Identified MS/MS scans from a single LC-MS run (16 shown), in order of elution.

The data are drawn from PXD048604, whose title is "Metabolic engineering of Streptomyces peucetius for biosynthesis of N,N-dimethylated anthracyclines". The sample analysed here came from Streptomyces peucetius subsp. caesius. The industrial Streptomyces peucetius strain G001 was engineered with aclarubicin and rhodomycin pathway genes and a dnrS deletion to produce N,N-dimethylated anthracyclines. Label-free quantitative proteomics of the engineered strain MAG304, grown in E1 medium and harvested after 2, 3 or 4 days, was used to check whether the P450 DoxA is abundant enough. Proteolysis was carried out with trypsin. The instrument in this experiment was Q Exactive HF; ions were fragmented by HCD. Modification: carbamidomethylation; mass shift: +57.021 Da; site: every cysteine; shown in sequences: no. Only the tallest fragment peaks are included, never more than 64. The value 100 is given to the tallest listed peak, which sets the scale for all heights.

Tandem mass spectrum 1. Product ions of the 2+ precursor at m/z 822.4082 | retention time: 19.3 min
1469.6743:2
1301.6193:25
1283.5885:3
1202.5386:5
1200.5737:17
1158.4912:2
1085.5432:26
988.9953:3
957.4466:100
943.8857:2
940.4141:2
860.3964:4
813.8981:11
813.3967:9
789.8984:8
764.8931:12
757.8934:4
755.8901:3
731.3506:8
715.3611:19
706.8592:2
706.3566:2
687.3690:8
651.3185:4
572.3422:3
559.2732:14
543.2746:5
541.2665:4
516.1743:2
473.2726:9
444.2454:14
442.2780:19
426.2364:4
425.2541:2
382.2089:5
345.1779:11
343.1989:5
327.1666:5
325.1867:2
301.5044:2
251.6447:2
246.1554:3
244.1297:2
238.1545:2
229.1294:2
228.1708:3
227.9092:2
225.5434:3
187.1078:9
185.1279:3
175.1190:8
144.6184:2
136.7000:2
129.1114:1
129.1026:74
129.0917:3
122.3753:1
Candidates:
1. DVKTDKPECEPVAR (confidence 99%)
Assignments: [(175.1190, "y1"), (187.1078, "a2"), (228.1708, "int(VK)"), (229.1294, "y2-NH3"), (244.1297, "int(DK)"), (246.1554, "y2"), (325.1867, "b3-H2O"), (327.1666, "int(KTD-H2O)"), (343.1989, "b3"), (345.1779, "int(KTD)"), (425.2541, "y4-NH3"), (426.2364, "b4-H2O"), (442.2780, "y4"), (444.2454, "b4"), (473.2726, "int(KTDK)"), (516.1743, "int(PECE)"), (541.2665, "b5-H2O"), (543.2746, "y9^2+"), (559.2732, "b5"), (651.3185, "y11^2+"), (687.3690, "b6"), (706.3566, "y12-H2O^2+"), (706.8592, "y12-H2O^2+ iso1"), (715.3611, "y12^2+"), (731.3506, "y6"), (755.8901, "y13-H2O^2+"), (764.8931, "y13^2+"), (813.3967, "prec-H2O^2+"), (813.8981, "prec-NH3^2+"), (860.3964, "y7"), (940.4141, "y8-NH3"), (957.4466, "y8"), (1085.5432, "y9"), (1200.5737, "y10"), (1202.5386, "b10"), (1301.6193, "y11")]

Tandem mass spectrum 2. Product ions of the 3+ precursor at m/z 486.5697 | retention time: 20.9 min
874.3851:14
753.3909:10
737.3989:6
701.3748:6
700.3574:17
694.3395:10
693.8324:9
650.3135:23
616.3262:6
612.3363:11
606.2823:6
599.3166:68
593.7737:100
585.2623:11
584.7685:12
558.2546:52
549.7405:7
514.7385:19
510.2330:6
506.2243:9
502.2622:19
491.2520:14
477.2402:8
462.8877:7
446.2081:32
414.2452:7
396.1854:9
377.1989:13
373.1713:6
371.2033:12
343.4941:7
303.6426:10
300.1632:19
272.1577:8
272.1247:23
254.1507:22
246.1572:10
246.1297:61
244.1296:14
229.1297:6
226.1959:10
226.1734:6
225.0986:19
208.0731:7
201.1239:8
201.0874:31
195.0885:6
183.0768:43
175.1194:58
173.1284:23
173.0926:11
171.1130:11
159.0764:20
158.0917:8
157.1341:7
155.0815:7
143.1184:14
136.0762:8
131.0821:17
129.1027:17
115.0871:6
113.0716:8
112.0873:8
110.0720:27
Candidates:
1. ASLASHGLDDCRR (confidence 99%)
Assignments: [(110.0720, "H immonium"), (112.0873, "R-NH3 immonium"), (131.0821, "a2"), (143.1184, "int(GL-CO)"), (158.0917, "y1-NH3"), (159.0764, "b2"), (171.1130, "int(GL)"), (173.1284, "int(SL-CO)"), (175.1194, "y1"), (195.0885, "int(HG)"), (201.1239, "int(SL)"), (225.0986, "int(SH)"), (246.1297, "y3^2+"), (254.1507, "b3-H2O"), (272.1577, "b3"), (303.6426, "y4^2+"), (396.1854, "y10^3+"), (446.2081, "y7^2+"), (462.8877, "y12^3+"), (491.2520, "y3"), (506.2243, "y8-NH3^2+"), (514.7385, "y8^2+"), (549.7405, "y9-NH3^2+"), (558.2546, "y9^2+"), (584.7685, "y10-H2O^2+"), (585.2623, "y10-NH3^2+"), (593.7737, "y10^2+"), (606.2823, "y4"), (650.3135, "y11^2+"), (693.8324, "y12^2+"), (694.3395, "y12^2+ iso1"), (737.3989, "b8"), (874.3851, "y7-NH3")]

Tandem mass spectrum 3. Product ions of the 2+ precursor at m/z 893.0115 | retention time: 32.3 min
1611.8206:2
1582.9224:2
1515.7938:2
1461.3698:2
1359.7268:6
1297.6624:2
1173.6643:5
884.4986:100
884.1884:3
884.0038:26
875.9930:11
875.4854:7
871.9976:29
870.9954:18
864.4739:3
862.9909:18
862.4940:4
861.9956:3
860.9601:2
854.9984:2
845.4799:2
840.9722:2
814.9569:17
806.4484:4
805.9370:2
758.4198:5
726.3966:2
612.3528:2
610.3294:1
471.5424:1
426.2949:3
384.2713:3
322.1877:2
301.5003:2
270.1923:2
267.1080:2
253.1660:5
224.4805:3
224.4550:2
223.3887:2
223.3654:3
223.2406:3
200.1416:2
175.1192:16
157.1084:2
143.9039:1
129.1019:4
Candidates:
1. IRRGENTISVTGNVLR (confidence 90%)
Assignments: [(157.1084, "y1-H2O"), (175.1192, "y1"), (253.1660, "b2-NH3"), (270.1923, "b2"), (426.2949, "b3"), (612.3528, "b5"), (726.3966, "b6"), (758.4198, "y14^2+"), (805.9370, "b15^2+"), (845.4799, "y8"), (884.0038, "prec-H2O^2+"), (884.4986, "prec-NH3^2+"), (1173.6643, "y11"), (1359.7268, "y13"), (1515.7938, "y14")]

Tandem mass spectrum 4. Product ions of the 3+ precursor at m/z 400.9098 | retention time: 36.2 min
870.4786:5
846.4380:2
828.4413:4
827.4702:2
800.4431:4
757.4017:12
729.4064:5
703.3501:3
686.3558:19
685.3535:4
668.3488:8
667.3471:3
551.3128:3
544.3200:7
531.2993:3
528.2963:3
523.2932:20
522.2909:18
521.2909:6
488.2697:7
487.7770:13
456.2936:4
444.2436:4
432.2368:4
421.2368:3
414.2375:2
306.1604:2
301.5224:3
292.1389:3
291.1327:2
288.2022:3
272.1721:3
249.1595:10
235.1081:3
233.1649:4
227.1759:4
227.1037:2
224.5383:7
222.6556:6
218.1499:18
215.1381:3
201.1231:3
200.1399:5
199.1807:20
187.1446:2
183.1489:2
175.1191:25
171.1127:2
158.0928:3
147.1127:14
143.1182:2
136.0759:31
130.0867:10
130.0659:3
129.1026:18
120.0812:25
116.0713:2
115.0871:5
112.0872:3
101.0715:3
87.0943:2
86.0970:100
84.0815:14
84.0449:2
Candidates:
1. LLFQRVPEAK (confidence 99%)
Assignments: [(84.0449, "E-H2O immonium"), (84.0815, "K-NH3 immonium"), (86.0970, "L/I immonium"), (101.0715, "Q immonium"), (112.0872, "R-NH3 immonium"), (120.0812, "F immonium"), (129.1026, "y1-H2O"), (130.0867, "y1-NH3"), (147.1127, "y1"), (199.1807, "a2"), (200.1399, "y2-H2O"), (201.1231, "y2-NH3"), (218.1499, "y2"), (227.1037, "int(PE)"), (227.1759, "b2"), (414.2375, "y7^2+"), (432.2368, "int(FQR)"), (444.2436, "y4"), (487.7770, "y8^2+"), (544.3200, "y9^2+"), (827.4702, "y7")]

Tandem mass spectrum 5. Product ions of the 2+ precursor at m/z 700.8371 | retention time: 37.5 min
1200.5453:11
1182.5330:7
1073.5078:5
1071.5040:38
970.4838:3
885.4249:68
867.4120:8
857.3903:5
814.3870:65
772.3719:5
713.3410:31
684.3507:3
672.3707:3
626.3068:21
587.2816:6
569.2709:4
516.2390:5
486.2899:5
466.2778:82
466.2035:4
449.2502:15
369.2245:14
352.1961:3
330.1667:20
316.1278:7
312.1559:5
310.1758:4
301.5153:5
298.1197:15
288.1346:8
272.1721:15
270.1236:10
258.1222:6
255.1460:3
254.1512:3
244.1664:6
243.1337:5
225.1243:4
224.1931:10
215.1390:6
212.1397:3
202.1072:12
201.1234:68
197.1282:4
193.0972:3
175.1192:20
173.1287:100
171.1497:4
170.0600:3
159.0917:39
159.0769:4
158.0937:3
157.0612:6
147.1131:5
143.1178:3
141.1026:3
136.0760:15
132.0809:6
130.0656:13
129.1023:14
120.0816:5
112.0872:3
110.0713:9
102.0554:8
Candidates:
1. SLEWATSCPPPR (confidence 99%)
Assignments: [(102.0554, "E immonium"), (112.0872, "R-NH3 immonium"), (158.0937, "y1-NH3"), (159.0917, "W immonium"), (173.1287, "a2"), (175.1192, "y1"), (201.1234, "b2"), (215.1390, "int(LE-CO)"), (225.1243, "int(LE-H2O)"), (243.1337, "int(LE)"), (255.1460, "y2-NH3"), (258.1222, "int(WA)"), (272.1721, "y2"), (288.1346, "int(EW-CO)"), (298.1197, "int(EW-H2O)"), (312.1559, "b3-H2O"), (316.1278, "int(EW)"), (330.1667, "b3"), (352.1961, "y3-NH3"), (369.2245, "y3"), (449.2502, "y4-NH3"), (466.2778, "y4"), (569.2709, "b5-H2O"), (587.2816, "b5"), (626.3068, "y5"), (713.3410, "y6"), (814.3870, "y7"), (867.4120, "y8-H2O"), (885.4249, "y8"), (1071.5040, "y9"), (1182.5330, "y10-H2O"), (1200.5453, "y10")]

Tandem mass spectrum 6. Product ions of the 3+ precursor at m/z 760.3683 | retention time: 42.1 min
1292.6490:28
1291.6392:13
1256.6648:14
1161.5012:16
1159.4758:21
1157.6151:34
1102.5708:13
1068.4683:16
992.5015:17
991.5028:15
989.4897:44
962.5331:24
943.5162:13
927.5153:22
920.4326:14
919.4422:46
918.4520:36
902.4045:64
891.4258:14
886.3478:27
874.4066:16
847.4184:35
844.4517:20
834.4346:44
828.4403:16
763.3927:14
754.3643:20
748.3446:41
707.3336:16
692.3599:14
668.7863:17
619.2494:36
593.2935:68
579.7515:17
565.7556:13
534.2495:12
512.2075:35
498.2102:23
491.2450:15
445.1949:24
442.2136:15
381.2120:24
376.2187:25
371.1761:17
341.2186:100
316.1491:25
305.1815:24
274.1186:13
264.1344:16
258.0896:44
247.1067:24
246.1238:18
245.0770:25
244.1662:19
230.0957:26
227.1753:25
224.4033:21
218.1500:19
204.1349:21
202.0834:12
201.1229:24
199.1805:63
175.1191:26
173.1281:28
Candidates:
1. RYYGGCEHVDVVEQIAIDR (confidence 90%)
Assignments: [(175.1191, "y1"), (512.2075, "b8^2+"), (619.2494, "b10^2+"), (668.7863, "b11^2+"), (754.3643, "prec-H2O^3+"), (844.4517, "y7"), (886.3478, "b7"), (943.5162, "y8"), (1157.6151, "y10"), (1256.6648, "y11")]
Further peaks fit a co-eluting peptide: QYEEGRGVPCIAAVEQDATGK/3 at m/z 760.03, with y2 204.1349, y3 305.1815, y4 376.2187, y5 491.2450, y7 748.3446, y9 918.4520, y10 989.4897, y11 1102.5708

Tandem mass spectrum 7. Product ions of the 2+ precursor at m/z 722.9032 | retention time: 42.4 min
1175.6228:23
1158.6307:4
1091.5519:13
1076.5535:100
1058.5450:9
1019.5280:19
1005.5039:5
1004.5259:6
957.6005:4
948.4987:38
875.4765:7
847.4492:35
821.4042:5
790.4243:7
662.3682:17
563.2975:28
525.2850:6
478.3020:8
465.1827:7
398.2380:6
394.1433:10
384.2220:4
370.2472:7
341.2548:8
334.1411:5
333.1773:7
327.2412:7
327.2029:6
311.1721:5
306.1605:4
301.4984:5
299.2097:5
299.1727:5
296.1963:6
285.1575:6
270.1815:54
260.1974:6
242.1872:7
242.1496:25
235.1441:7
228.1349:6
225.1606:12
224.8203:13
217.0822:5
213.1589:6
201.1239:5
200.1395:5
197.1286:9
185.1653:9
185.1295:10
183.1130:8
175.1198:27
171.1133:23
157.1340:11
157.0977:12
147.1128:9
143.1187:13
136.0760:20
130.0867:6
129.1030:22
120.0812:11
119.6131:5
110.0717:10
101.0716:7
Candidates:
1. VGIVGATGQVGTVMR (confidence 99%)
Assignments: [(101.0716, "Q immonium"), (129.1030, "a2"), (143.1187, "int(GI-CO)"), (157.0977, "b2"), (171.1133, "int(GI)"), (175.1198, "y1"), (183.1130, "int(TV-H2O)"), (185.1653, "int(IV-CO)"), (200.1395, "int(QV-CO)"), (201.1239, "int(TV)"), (213.1589, "int(IV)"), (228.1349, "int(QV)"), (242.1872, "a3"), (270.1815, "b3"), (285.1575, "int(GQV)"), (306.1605, "y2"), (327.2029, "int(GIVG)"), (563.2975, "y5"), (662.3682, "y6"), (790.4243, "y7"), (847.4492, "y8"), (948.4987, "y9"), (1019.5280, "y10"), (1058.5450, "y11-H2O"), (1076.5535, "y11"), (1175.6228, "y12")]

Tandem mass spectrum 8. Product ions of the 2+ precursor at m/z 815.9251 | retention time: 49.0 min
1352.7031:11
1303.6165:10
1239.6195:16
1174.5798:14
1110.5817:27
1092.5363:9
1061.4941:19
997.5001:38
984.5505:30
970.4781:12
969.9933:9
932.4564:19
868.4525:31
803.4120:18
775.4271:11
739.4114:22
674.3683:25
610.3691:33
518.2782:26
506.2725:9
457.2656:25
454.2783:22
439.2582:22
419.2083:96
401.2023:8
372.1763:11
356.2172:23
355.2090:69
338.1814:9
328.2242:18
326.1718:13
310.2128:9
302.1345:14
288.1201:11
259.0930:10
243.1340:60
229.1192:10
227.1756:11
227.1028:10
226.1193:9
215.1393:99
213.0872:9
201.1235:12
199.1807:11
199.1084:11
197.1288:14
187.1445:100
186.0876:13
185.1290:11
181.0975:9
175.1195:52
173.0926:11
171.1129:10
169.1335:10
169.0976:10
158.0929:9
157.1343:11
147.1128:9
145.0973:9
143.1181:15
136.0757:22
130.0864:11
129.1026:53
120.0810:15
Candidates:
1. TILELEEEGVVPM[Oxidation]R (confidence 99%)
Assignments: [(158.0929, "y1-NH3"), (175.1195, "y1"), (187.1445, "a2"), (197.1288, "b2-H2O"), (199.1807, "int(IL-CO)"), (215.1393, "b2"), (227.1756, "int(IL)"), (243.1340, "int(LE)"), (259.0930, "int(EE)"), (310.2128, "b3-H2O"), (328.2242, "b3"), (355.2090, "y3-CH4SO"), (356.2172, "int(ILE)"), (372.1763, "int(ELE)"), (419.2083, "y3"), (439.2582, "b4-H2O"), (454.2783, "y4-CH4SO"), (457.2656, "b4"), (518.2782, "y4"), (610.3691, "y6-CH4SO"), (674.3683, "y6"), (739.4114, "y7-CH4SO"), (803.4120, "y7"), (868.4525, "y8-CH4SO"), (932.4564, "y8"), (997.5001, "y9-CH4SO"), (1061.4941, "y9"), (1110.5817, "y10-CH4SO"), (1174.5798, "y10"), (1239.6195, "y11-CH4SO"), (1303.6165, "y11"), (1352.7031, "y12-CH4SO")]

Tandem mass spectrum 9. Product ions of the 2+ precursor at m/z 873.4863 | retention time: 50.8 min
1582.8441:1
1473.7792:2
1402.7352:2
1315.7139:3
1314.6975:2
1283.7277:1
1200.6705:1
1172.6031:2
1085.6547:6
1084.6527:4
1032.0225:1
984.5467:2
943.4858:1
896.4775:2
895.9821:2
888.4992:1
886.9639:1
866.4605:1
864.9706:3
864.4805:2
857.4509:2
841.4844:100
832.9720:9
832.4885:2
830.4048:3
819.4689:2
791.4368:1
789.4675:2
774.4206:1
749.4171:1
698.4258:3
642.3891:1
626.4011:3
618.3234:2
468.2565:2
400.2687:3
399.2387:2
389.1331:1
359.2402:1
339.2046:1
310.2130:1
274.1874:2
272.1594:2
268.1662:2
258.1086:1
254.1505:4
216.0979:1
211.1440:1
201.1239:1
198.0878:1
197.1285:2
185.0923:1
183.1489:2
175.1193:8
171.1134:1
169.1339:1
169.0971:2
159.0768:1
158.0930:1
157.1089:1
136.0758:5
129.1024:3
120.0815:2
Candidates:
1. RLEVSLPSSLGM[Oxidation]TLAR (confidence 90%)
Assignments: [(157.1089, "y1-H2O"), (158.0930, "y1-NH3"), (175.1193, "y1"), (359.2402, "y3"), (399.2387, "b3"), (698.4258, "b6"), (841.4844, "prec-CH4SO^2+"), (864.4805, "prec-H2O^2+"), (864.9706, "prec-NH3^2+"), (984.5467, "y10-CH4SO"), (1283.7277, "y13-CH4SO")]

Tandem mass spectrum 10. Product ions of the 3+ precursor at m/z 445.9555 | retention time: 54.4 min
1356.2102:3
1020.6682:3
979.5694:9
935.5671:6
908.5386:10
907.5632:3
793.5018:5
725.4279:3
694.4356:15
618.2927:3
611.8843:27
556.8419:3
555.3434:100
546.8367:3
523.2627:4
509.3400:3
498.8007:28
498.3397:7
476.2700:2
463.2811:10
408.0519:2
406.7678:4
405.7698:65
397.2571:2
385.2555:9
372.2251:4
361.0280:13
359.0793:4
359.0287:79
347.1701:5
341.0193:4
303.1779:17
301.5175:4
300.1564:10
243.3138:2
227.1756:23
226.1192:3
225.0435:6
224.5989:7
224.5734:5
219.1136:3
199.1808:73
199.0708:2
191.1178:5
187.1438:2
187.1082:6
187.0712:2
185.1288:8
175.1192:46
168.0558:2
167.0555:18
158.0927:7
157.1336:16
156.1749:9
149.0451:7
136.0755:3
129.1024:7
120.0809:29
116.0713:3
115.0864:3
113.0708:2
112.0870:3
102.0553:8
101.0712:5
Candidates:
1. LLLADVGRLPLR (confidence 99%)
Assignments: [(112.0870, "R-NH3 immonium"), (157.1336, "int(LA-CO)"), (158.0927, "y1-NH3"), (175.1192, "y1"), (185.1288, "int(LA)"), (187.0712, "int(AD)"), (199.1808, "a2"), (227.1756, "b2"), (300.1564, "int(LAD)"), (385.2555, "y3"), (397.2571, "y7-NH3^2+"), (405.7698, "y7^2+"), (463.2811, "y8^2+"), (498.3397, "y4"), (498.8007, "y9^2+"), (555.3434, "y10^2+"), (611.8843, "y11^2+"), (694.4356, "y6-NH3"), (793.5018, "y7-NH3"), (908.5386, "y8-NH3"), (979.5694, "y9-NH3")]

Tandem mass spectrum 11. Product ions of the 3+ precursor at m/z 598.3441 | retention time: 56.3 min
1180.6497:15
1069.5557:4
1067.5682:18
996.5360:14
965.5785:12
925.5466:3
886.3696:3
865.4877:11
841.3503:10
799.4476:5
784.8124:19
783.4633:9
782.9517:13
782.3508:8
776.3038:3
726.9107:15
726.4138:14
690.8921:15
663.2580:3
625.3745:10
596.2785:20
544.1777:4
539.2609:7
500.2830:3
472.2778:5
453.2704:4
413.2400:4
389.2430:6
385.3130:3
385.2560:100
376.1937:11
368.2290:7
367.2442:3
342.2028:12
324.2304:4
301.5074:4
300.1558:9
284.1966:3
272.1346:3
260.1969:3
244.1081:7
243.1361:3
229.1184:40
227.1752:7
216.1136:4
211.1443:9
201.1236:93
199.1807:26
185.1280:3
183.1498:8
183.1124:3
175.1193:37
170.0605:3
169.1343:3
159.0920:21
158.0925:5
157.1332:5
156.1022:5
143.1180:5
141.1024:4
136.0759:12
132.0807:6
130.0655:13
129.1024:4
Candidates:
1. DILAMGARPVAVVDPLR (confidence 85%)
2. DIIAMGARPVAVVDPLR (confidence 15%)
These differ only by I and L, which have the same mass.
Assignments (best match): [(157.1332, "int(LA-CO)"), (158.0925, "y1-NH3"), (175.1193, "y1"), (183.1498, "int(PL-CO)"), (185.1280, "int(LA)"), (199.1807, "int(IL-CO)"), (201.1236, "a2"), (211.1443, "int(PL)"), (227.1752, "int(IL)"), (229.1184, "b2"), (342.2028, "b3"), (367.2442, "y3-H2O"), (368.2290, "y3-NH3"), (385.2560, "y3"), (413.2400, "b4"), (500.2830, "y4"), (625.3745, "y12^2+"), (690.8921, "y13^2+"), (726.4138, "y14^2+"), (726.9107, "y14^2+ iso1"), (782.9517, "y15^2+"), (965.5785, "y9")]

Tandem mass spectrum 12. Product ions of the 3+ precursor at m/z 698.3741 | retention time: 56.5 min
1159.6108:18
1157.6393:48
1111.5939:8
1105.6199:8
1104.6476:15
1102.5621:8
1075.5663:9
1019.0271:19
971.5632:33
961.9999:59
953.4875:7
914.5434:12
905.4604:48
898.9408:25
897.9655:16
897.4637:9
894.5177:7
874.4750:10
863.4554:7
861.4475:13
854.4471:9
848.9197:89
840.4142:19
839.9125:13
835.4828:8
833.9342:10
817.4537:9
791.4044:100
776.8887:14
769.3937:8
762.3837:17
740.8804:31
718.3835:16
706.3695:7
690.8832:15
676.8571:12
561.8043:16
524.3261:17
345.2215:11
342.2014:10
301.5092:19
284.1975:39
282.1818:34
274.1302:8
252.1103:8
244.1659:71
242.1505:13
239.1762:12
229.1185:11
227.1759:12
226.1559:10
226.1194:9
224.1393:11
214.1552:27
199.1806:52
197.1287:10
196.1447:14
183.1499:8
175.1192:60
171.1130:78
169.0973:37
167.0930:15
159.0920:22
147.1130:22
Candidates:
1. AVLIDTGATESAEFFPLRR (confidence 99%)
Assignments: [(171.1130, "b2"), (175.1192, "y1"), (199.1806, "int(LI-CO)"), (227.1759, "int(LI)"), (229.1185, "int(ID)"), (284.1975, "b3"), (342.2014, "int(LID)"), (524.3261, "y4-NH3"), (561.8043, "y9^2+"), (676.8571, "y11^2+"), (740.8804, "y13^2+"), (791.4044, "y14^2+"), (839.9125, "y15-H2O^2+"), (840.4142, "y15-NH3^2+"), (848.9197, "y15^2+"), (905.4604, "y16^2+"), (953.4875, "b10-H2O"), (961.9999, "y17^2+")]

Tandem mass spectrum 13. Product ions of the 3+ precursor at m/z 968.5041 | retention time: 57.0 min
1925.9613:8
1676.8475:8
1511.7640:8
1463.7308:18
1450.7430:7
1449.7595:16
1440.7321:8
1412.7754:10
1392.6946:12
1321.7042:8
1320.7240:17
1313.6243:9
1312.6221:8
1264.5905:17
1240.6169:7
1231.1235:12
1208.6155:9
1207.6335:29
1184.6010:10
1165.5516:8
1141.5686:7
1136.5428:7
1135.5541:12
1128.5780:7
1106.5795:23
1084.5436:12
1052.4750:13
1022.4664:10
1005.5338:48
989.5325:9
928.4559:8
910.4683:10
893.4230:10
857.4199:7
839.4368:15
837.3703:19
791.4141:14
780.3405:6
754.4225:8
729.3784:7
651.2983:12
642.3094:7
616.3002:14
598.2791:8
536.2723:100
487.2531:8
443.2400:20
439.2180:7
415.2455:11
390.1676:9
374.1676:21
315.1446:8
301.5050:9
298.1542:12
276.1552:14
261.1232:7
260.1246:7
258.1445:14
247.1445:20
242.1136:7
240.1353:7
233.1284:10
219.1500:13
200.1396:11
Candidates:
1. KWGAPTITNDGVSIAKEIELEDPYEK (confidence 90%)
Assignments: [(200.1396, "int(AK)"), (233.1284, "int(PY-CO)"), (258.1445, "y2-H2O"), (260.1246, "y4-NH3^2+"), (261.1232, "int(PY)"), (276.1552, "y2"), (298.1542, "b2-NH3"), (315.1446, "int(WGA)"), (390.1676, "int(PYE)"), (415.2455, "a4"), (439.2180, "y3"), (443.2400, "b4"), (536.2723, "y4"), (642.3094, "int(PTITND)"), (651.2983, "y5"), (754.4225, "b7"), (780.3405, "y6"), (893.4230, "y7"), (910.4683, "y16^2+"), (1022.4664, "y8"), (1084.5436, "b10"), (1135.5541, "y9"), (1141.5686, "b11"), (1184.6010, "b22^2+"), (1231.1235, "y22^2+"), (1240.6169, "b12"), (1264.5905, "y10"), (1392.6946, "y11"), (1440.7321, "b14"), (1463.7308, "y12"), (1511.7640, "b15")]

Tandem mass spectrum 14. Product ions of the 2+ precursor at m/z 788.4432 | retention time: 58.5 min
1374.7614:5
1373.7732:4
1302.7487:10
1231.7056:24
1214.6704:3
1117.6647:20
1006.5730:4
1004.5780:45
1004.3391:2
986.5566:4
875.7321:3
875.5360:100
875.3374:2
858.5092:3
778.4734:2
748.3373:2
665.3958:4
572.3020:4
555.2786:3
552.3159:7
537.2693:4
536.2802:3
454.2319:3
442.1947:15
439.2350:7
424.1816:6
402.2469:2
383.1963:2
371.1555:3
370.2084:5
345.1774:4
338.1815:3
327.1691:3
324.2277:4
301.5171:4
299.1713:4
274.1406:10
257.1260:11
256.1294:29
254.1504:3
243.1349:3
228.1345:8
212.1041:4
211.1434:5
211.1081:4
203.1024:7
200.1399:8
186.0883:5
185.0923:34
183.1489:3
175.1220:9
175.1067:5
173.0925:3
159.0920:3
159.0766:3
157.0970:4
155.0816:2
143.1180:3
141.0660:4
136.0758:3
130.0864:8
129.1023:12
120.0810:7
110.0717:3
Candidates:
1. TTAANLEPLLLTYR (confidence 99%)
Assignments: [(136.0758, "Y immonium"), (155.0816, "int(TA-H2O)"), (173.0925, "int(TA)"), (175.1067, "a2"), (175.1220, "y1"), (183.1489, "int(PL-CO)"), (185.0923, "b2-H2O"), (186.0883, "int(AN)"), (200.1399, "int(NL-CO)"), (203.1024, "b2"), (211.1434, "int(PL)"), (228.1345, "int(NL)"), (243.1349, "int(LE)"), (256.1294, "b3-H2O"), (257.1260, "int(AAN)"), (274.1406, "b3"), (299.1713, "int(ANL)"), (324.2277, "int(PLL)"), (327.1691, "b4-H2O"), (338.1815, "y2"), (345.1774, "b4"), (370.2084, "int(AANL)"), (439.2350, "y3"), (442.1947, "b5-NH3"), (454.2319, "int(NLEP)"), (552.3159, "y4"), (555.2786, "b6-NH3"), (572.3020, "b6"), (665.3958, "y5"), (778.4734, "y6"), (858.5092, "y7-NH3"), (875.5360, "y7"), (986.5566, "y8-H2O"), (1004.5780, "y8"), (1006.5730, "b10-H2O"), (1117.6647, "y9"), (1214.6704, "y10-NH3"), (1231.7056, "y10"), (1302.7487, "y11"), (1373.7732, "y12")]

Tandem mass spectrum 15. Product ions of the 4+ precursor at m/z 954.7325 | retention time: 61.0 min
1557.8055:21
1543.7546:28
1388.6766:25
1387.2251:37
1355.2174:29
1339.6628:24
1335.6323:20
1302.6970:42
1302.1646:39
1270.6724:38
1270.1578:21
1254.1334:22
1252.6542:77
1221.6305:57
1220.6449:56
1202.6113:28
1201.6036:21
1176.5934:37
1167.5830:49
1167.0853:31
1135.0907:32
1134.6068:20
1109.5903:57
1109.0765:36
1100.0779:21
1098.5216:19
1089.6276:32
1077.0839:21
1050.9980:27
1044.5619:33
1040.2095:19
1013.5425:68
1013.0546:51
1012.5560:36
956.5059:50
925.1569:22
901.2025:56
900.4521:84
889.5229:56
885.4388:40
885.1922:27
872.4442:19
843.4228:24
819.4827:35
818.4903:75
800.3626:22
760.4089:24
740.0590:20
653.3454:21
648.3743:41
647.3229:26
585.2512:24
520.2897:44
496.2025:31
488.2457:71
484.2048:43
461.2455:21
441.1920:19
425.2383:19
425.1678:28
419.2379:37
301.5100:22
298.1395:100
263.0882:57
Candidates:
1. TNPEAGETGWGLVTADEPM[Oxidation]RPGTTLESLAGLKTPFR (confidence 90%)
Assignments: [(298.1395, "int(PEA)"), (419.2379, "y3"), (425.1678, "b4-NH3"), (484.2048, "int(PEAGE)"), (496.2025, "b5-NH3"), (520.2897, "y4"), (585.2512, "int(PEAGET)"), (648.3743, "y5"), (818.4903, "y7"), (889.5229, "y8"), (925.1569, "y26^3+"), (1044.5619, "y19^2+"), (1077.0839, "y20-CH4SO^2+"), (1089.6276, "y10"), (1100.0779, "y20-H2O^2+"), (1109.0765, "y20^2+"), (1220.6449, "y23-CH4SO^2+"), (1252.6542, "y23^2+"), (1302.1646, "y24^2+"), (1355.2174, "y26-CH4SO^2+"), (1387.2251, "y26^2+")]

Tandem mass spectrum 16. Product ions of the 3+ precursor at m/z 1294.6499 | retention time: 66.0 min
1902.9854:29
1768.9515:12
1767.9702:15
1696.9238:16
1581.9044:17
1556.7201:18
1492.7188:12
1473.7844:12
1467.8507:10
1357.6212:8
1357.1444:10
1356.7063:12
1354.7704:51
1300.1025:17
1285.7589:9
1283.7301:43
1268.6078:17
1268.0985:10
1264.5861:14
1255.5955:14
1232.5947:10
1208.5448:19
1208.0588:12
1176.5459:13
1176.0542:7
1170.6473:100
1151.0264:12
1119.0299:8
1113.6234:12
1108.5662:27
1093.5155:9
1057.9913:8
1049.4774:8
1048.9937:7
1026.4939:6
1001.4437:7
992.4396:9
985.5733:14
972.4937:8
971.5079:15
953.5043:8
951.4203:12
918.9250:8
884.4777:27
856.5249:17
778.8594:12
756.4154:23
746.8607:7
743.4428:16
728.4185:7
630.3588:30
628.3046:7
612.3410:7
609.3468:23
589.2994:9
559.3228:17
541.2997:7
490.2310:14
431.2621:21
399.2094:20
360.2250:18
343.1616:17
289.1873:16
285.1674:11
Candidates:
1. AGRNPLFQSHM[Oxidation]WDGSAETLADNLAIGQELLAQAAAAK (confidence 99%)
Assignments: [(285.1674, "b3"), (289.1873, "y3"), (343.1616, "int(DNL)"), (360.2250, "y4"), (399.2094, "b4"), (431.2621, "y5"), (559.3228, "y6"), (609.3468, "b6"), (628.3046, "b11^2+"), (630.3588, "y7"), (728.4185, "a7"), (743.4428, "y8"), (756.4154, "b7"), (778.8594, "b13^2+"), (856.5249, "y9"), (884.4777, "b8"), (953.5043, "b9-H2O"), (971.5079, "b9"), (985.5733, "y10"), (992.4396, "b18-H2O^2+"), (1001.4437, "b18^2+"), (1048.9937, "b19-H2O^2+"), (1049.4774, "b19-NH3^2+"), (1057.9913, "b19^2+"), (1093.5155, "b20^2+"), (1108.5662, "b10"), (1113.6234, "y11"), (1151.0264, "b21^2+"), (1170.6473, "y12"), (1208.0588, "b22^2+"), (1255.5955, "b11"), (1264.5861, "b23^2+"), (1283.7301, "y13"), (1300.1025, "b24^2+"), (1354.7704, "y14"), (1467.8507, "y15"), (1492.7188, "b13-CH4SO"), (1556.7201, "b13"), (1581.9044, "y16"), (1696.9238, "y17"), (1767.9702, "y18")]